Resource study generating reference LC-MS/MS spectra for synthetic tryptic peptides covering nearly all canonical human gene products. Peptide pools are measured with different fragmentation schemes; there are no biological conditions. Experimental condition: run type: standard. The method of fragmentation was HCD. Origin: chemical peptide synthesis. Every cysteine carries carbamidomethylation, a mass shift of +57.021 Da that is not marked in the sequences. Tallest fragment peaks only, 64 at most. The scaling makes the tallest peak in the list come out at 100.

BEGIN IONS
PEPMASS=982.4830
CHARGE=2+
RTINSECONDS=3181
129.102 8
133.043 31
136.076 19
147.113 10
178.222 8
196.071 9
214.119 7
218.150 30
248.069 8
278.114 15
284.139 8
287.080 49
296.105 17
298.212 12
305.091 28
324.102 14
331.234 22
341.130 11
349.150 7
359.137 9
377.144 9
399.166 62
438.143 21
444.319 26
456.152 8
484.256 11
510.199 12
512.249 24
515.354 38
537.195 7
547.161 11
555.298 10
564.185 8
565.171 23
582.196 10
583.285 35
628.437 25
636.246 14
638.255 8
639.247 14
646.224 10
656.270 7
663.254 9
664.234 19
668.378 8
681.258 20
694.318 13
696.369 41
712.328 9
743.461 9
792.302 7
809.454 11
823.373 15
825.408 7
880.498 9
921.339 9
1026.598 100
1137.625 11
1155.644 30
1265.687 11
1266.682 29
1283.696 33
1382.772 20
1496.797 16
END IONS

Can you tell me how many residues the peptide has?
17 amino acid residues.

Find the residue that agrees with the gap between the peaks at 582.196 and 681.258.
The spacing comes out at 99.062. That corresponds to valine (V), residue mass 99.068.

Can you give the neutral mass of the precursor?
The calculation (m/z − 1.00728) × 2 returns 1962.951 Da.

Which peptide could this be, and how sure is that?
1. GSCYNVQEPWDIALLAK (near certain, 99%)

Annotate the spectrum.
129.102: y1-H2O; 133.043: immonium C(cam); 136.076: immonium Y; 147.113: y1; 214.119: internal-NV; 218.150: y2; 248.069: internal-SC; 278.114: internal-YN; 284.139: internal-PW; 287.080: b3-H2O; 296.105: internal-CY-CO; 298.212: internal-IAL; 305.091: b3; 324.102: internal-CY; 331.234: y3; 399.166: internal-PWD; 438.143: internal-CYN; 444.319: y4; 512.249: internal-PWDI; 515.354: y5; 564.185: b5-H2O; 565.171: b5-NH3; 582.196: b5; 583.285: internal-PWDIA; 628.437: y6; 663.254: b6-H2O; 664.234: b6-NH3; 681.258: b6; 696.369: internal-PWDIAL; 743.461: y7; 792.302: b7-NH3; 921.339: b8-NH3; 1026.598: y9; 1137.625: y10-H2O; 1155.644: y10; 1265.687: y11-H2O; 1266.682: y11-NH3; 1283.696: y11; 1382.772: y12; 1496.797: y13

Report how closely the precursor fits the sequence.
Error +0.3 ppm vs. calculated m/z 982.4828.

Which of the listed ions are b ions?
b3, b5 and b6.

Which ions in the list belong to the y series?
y1, y2, y3, y4, y5, y6, y7, y9, y10, y11, y12 and y13.